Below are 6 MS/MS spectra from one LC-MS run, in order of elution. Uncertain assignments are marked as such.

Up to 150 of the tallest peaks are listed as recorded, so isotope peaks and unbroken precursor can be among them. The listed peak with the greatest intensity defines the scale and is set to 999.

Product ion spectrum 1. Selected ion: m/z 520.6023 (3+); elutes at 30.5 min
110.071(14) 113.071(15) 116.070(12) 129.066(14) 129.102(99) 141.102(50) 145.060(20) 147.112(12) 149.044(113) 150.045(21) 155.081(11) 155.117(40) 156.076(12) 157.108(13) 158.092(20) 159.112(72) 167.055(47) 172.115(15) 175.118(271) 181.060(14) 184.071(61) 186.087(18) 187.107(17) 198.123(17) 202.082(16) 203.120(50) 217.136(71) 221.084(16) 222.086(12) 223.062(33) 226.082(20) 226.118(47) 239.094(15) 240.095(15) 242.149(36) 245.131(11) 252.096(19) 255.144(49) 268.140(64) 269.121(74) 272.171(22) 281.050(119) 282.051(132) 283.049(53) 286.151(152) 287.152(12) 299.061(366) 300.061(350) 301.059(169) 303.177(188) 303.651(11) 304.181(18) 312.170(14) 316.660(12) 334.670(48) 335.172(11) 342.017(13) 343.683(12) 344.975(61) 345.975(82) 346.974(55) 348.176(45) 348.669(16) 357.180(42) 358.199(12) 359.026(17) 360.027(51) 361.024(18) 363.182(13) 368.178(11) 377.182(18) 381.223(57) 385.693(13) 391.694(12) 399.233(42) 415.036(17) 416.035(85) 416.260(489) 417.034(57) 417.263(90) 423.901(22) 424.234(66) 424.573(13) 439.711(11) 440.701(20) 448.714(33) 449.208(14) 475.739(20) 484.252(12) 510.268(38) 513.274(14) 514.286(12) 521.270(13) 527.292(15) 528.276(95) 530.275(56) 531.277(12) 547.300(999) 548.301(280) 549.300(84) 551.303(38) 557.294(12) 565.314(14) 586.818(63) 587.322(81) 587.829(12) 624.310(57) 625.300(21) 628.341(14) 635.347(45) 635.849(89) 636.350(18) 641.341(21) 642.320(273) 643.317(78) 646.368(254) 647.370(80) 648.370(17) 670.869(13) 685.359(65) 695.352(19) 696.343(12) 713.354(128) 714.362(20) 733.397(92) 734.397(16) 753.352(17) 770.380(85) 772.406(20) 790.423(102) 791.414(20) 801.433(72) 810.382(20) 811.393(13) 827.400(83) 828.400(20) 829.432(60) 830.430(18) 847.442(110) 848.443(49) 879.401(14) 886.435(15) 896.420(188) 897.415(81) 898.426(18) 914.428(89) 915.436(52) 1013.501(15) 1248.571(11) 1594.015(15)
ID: ERIQ(+0.98)NAGGSVMIQR (70%); else ERIQN(+0.98)AGGSVMIQR (25%)
Labelled peaks (best match): y1+ 175.118; y2+ 303.177; y3+ 416.260; y4+ 547.300; y5+ 646.368; y6+ 733.397; y7+ 790.423; y8+ 847.442; b2+ 286.151; b3+ 399.233; b4+ 528.276; b5+ 642.320; b6+ 713.354; b6++ 357.180; b7+ 770.380; b7++ 385.693; b8+ 827.400; b9+ 914.428; b10+ 1013.501; y1-H2O+ 157.108; y1-NH3+ 158.092; y4-NH3+ 530.275; y6-H2O++ 358.199; y7-H2O+ 772.406; y8-H2O+ 829.432; b2-H2O+ 268.140; b2-NH3+ 269.121; b3-H2O+ 381.223; b4-H2O+ 510.268; b5-H2O+ 624.310; b5-NH3+ 625.300; b6-H2O+ 695.352; b6-H2O++ 348.176; b6-NH3++ 348.669; b7-NH3+ 753.352; b7-NH3++ 377.182; b8-NH3+ 810.382; b9-H2O+ 896.420; b9-H2O++ 448.714; b9-NH3++ 449.208; a6+ 685.359; a9+ 886.435; int. AG 129.066; int. GS 145.060; int. SV-CO 159.112; int. GGS-H2O 184.071; int. NA 186.087; int. SV 187.107; int. GGS 202.082; int. MI-CO 217.136; int. IQ 242.149; int. MI 245.131; int. RIQ(+0.98)N 513.274; b2+ M+1 287.152; y2+ M+1 304.181; y3+ M+1 417.263; y4-NH3+ M+1 531.277; y4+ M+1 548.301; y4+ M+2 549.300; y5+ M+1 647.370; y5+ M+2 648.370; b6+ M+1 714.362; y6+ M+1 734.397; b8+ M+1 828.400; y8-H2O+ M+1 830.430; y8+ M+1 848.443; b9-H2O+ M+1 897.415; b9-H2O+ M+2 898.426; b9+ M+1 915.436

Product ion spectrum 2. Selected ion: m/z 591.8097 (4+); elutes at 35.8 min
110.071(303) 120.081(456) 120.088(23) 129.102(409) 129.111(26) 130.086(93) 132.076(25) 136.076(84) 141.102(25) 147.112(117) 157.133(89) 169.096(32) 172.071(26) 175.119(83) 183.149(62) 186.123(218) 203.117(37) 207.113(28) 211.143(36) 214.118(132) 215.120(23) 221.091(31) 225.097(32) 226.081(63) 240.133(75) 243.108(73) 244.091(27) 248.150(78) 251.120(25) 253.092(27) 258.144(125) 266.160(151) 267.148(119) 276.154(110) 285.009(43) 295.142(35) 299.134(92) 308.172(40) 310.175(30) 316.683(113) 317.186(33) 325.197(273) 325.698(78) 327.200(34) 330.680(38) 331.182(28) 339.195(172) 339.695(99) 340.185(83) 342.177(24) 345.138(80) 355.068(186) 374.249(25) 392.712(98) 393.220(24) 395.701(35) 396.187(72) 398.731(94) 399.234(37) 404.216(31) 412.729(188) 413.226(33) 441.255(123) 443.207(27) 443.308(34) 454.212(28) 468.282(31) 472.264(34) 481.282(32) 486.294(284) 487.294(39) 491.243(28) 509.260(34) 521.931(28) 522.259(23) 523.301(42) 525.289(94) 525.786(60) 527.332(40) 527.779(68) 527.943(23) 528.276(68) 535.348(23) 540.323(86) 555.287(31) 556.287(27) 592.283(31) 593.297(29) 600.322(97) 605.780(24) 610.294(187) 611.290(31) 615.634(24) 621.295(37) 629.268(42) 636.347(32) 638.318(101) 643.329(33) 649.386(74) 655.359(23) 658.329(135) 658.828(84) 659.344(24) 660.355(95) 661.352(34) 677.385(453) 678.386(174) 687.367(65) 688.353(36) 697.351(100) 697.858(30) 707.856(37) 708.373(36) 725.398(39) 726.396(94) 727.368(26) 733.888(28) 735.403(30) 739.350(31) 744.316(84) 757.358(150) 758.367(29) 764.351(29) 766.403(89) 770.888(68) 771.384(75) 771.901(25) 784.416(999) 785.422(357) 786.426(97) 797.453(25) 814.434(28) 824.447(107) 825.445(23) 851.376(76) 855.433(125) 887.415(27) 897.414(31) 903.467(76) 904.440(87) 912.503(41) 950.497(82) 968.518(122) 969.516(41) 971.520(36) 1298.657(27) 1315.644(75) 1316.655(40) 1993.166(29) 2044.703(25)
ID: (+42.01)-NRKVHFFTQDHKPSNPLEK (99%)
Mods: acetylation on the N-terminus
Formula: C106H162N32O30
Calculated mass: 2363.2135 Da
Precursor error: -1.6 ppm
Labelled peaks: y1+ 147.112; y2+ 276.154; y4+ 486.294; y6+ 687.367; y7+ 784.416; y7++ 392.712; y8+ 912.503; y9++ 525.289; y12++ 697.351; y13++ 770.888; b3+ 441.255; b4+ 540.323; b5+ 677.385; b5++ 339.195; b6+ 824.447; b6++ 412.729; b7+ 971.520; b10+ 1315.644; b10++ 658.329; y1-H2O+ 129.102; y1-NH3+ 130.086; y2-H2O+ 258.144; y4-H2O+ 468.282; y7-H2O+ 766.403; y11-NH3++ 638.318; y12-H2O++ 688.353; y15-NH3++ 904.440; b4-NH3+ 523.301; b5-NH3+ 660.355; b5-NH3++ 330.680; b6-NH3++ 404.216; b8-H2O++ 527.779; b8-NH3++ 528.276; a5+ 649.386; int. PL-CO 183.149; int. PL 211.143; int. DH-CO 225.097; int. QD 244.091; int. DH 253.092; int. HK 266.160; int. FF-CO 267.148; int. FF 295.142; int. PSN 299.134; int. PLE 340.185; int. TQD 345.138; int. FFT 396.187; Imm-H 110.071; Imm-F 120.081; b5-NH3++ M+1 331.182; b5++ M+1 339.695; y4+ M+1 487.294; y9++ M+1 525.786; b10++ M+1 658.828; b5-NH3+ M+1 661.352; b5+ M+1 678.386; y12++ M+1 697.858; y13++ M+1 771.384; y7+ M+1 785.422; y7+ M+2 786.426; b6+ M+1 825.445; b10+ M+1 1316.655

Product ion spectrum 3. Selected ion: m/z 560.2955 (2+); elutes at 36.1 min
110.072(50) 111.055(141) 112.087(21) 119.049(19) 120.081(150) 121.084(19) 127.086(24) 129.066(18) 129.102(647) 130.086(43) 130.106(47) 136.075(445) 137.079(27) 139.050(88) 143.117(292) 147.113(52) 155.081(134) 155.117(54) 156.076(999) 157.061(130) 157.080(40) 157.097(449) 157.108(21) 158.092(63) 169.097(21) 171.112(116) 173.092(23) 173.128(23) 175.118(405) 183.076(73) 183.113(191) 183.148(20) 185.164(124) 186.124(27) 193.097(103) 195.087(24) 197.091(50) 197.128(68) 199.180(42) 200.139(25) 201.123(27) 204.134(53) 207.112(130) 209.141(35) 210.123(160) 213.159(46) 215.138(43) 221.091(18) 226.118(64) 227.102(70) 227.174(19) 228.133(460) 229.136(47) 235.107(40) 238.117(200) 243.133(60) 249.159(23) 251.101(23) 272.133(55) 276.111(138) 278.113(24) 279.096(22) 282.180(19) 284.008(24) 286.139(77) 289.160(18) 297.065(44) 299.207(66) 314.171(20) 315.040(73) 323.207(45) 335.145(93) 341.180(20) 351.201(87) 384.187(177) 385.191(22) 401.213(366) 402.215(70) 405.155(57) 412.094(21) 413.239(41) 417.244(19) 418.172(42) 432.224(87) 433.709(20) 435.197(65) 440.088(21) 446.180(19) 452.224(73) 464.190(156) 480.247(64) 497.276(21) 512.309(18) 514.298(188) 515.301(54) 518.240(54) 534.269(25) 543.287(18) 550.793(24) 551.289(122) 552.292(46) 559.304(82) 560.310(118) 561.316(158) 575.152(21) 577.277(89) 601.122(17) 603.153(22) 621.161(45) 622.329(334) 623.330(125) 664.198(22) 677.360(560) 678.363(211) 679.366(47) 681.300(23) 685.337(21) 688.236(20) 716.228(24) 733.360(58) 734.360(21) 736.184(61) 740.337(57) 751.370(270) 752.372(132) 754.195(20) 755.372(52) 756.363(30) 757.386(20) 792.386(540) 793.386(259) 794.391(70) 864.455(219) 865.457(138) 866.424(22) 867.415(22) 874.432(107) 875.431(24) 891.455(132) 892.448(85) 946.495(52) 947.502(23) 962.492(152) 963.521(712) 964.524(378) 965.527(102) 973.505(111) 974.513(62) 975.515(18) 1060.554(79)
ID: (+42.01)-NVIEAVYNR (90%)
Mods: acetylation on the N-terminus
Formula: C49H78N14O16
Calculated mass: 1118.5720 Da
Precursor error: +3.9 ppm
Labelled peaks: y1+ 175.118; y2+ 289.160; y3+ 452.224; y4+ 551.289; y5+ 622.329; y6+ 751.370; y7+ 864.455; y8+ 963.521; b1+ 157.061; y1-H2O+ 157.108; y1-NH3+ 158.092; y2-NH3+ 272.133; y3-NH3+ 435.197; y4-NH3+ 534.269; y6-H2O+ 733.360; y8-NH3+ 946.495; b2-H2O+ 238.117; b3-H2O+ 351.201; b4-H2O+ 480.247; a1+ 129.066; a2+ 228.133; int. IEA 314.171; int. VIEA 413.239; Imm-R-NH3 112.087; Imm-Y 136.075; Imm-Y M+1 137.079; a2+ M+1 229.136; y4+ M+1 552.292; y5+ M+1 623.330; y6-H2O+ M+1 734.360; y6+ M+1 752.372; y7+ M+1 865.457; y8-NH3+ M+1 947.502; y8+ M+1 964.524; y8+ M+2 965.527
Further peaks fit a co-eluting peptide: GVAVDYLPER, 2+, precursor 559.80. Ions: b2+ 157.097; y3+ 401.213; y4+ 514.298; y5+ 677.360; y6+ 792.386; y7+ 891.455; y8+ 962.492

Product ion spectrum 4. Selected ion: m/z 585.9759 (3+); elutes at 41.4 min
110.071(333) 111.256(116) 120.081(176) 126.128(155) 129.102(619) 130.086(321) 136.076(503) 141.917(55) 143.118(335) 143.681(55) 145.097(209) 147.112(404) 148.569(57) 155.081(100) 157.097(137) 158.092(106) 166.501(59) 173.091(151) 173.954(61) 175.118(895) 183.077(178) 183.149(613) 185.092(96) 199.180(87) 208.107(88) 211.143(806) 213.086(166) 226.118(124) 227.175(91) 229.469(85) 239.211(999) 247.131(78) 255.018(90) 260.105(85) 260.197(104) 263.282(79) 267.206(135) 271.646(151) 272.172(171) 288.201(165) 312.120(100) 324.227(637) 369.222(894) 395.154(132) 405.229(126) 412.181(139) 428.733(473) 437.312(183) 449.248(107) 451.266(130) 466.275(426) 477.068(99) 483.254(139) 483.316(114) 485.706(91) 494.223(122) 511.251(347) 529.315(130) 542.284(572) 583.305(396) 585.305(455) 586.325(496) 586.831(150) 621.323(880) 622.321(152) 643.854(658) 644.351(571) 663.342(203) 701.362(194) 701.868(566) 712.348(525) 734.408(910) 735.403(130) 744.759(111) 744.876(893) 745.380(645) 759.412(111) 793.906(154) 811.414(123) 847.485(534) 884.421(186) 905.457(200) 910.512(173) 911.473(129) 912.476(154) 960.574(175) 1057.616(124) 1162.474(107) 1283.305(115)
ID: GLPSDYGRPLSFPPPR (99%)
Mods: none
Formula: C81H122N22O22
Calculated mass: 1754.9104 Da
Precursor error: -2.6 ppm
Labelled peaks: y1+ 175.118; y2+ 272.172; y3+ 369.222; y4+ 466.275; y8+ 910.512; y11++ 643.854; y12++ 701.362; y13++ 744.876; y1-NH3+ 158.092; y4-NH3+ 449.248; a2+ 143.118; Imm-F 120.081; Imm-Y 136.076; y11++ M+1 644.351; y13++ M+1 745.380

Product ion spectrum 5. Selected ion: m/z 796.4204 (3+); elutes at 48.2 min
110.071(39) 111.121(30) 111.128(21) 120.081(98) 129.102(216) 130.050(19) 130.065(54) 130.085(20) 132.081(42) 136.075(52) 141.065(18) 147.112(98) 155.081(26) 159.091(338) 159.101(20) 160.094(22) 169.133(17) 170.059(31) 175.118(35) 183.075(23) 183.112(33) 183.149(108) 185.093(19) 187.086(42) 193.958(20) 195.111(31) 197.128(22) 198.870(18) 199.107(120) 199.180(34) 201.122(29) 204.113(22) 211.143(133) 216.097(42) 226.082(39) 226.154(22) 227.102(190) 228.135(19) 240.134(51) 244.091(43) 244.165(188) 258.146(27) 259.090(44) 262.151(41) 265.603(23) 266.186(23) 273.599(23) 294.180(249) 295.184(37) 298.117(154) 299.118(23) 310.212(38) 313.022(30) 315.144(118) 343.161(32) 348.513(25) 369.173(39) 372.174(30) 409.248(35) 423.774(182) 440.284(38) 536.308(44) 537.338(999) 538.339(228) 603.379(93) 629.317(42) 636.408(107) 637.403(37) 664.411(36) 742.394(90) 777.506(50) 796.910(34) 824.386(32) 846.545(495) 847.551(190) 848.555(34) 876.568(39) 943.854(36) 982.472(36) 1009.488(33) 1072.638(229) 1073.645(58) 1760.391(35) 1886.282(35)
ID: EKEELIEEWQPEPLVPPVPK via the M+1 peak (90%)
Mods: none
Formula: C111H172N24O34
Calculated mass: 2385.2468 Da
Labelled peaks: y1+ 147.112; y2+ 244.165; y4+ 440.284; y5+ 537.338; y6+ 636.408; y8+ 846.545; y8++ 423.774; y10+ 1072.638; b2+ 258.146; b5+ 629.317; b6+ 742.394; y1-H2O+ 129.102; y1-NH3+ 130.085; y2-H2O+ 226.154; b2-H2O+ 240.134; b3-H2O+ 369.173; b3-H2O++ 185.093; b8-H2O+ 982.472; int. VP-CO 169.133; int. PL-CO 183.149; int. PP 195.111; int. VP 197.128; int. PE-CO 199.107; int. PL 211.143; int. PE 227.102; int. EE 259.090; int. VPP 294.180; int. PLV 310.212; int. WQ 315.144; int. EEL 372.174; int. PEPLV 536.308; Imm-W 159.091; Imm-W M+1 160.094; int. VPP M+1 295.184; y5+ M+1 538.339; y8+ M+1 847.551; y8+ M+2 848.555; y10+ M+1 1073.645

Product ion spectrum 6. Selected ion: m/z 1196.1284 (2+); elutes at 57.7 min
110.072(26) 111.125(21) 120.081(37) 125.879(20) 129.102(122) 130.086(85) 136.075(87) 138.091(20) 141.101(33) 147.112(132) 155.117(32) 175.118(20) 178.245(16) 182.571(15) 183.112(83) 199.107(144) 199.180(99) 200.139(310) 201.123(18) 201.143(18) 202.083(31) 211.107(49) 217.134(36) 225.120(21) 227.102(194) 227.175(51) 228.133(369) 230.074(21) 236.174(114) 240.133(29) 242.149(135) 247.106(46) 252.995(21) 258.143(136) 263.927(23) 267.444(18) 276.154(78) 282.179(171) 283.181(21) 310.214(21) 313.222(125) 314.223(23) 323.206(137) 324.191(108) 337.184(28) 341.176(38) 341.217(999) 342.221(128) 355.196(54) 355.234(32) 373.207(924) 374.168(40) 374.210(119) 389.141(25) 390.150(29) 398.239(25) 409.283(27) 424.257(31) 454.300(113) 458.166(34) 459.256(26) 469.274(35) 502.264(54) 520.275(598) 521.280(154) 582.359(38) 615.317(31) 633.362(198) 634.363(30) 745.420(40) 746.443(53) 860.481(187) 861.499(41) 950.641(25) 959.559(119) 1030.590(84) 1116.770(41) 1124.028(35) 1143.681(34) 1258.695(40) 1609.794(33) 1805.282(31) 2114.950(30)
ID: NLLLQYNSGEDLAVNIIFPEK via the M+1 peak (55%); else NLLLQYN(+0.98)SGEDLAVNIIFPEK (35%)
Labelled peaks (best match): y1+ 147.112; y2+ 276.154; y3+ 373.207; y4+ 520.275; y5+ 633.362; y6+ 746.443; y7+ 860.481; y8+ 959.559; y9+ 1030.590; y10+ 1143.681; y11+ 1258.695; b2+ 228.133; b3+ 341.217; b4+ 454.300; b5+ 582.359; b6+ 745.420; y1-H2O+ 129.102; y1-NH3+ 130.086; y2-H2O+ 258.143; y3-H2O+ 355.196; y4-H2O+ 502.264; b2-NH3+ 211.107; b3-H2O+ 323.206; b3-NH3+ 324.191; a2+ 200.139; a3+ 313.222; int. PE-CO 199.107; int. LL-CO 199.180; int. NS 202.083; int. PE 227.102; int. LL 227.175; int. LQ 242.149; int. LLQ 355.234; int. FPE 374.168; int. LAVN 398.239; Imm-F 120.081; Imm-Y 136.075; a2+ M+1 201.143; a3+ M+1 314.223; b3+ M+1 342.221; y3+ M+1 374.210; y4+ M+1 521.280; y5+ M+1 634.363

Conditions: Organism(s): Homo sapiens. The peptides result from digestion with trypsin. Fragmented using HCD.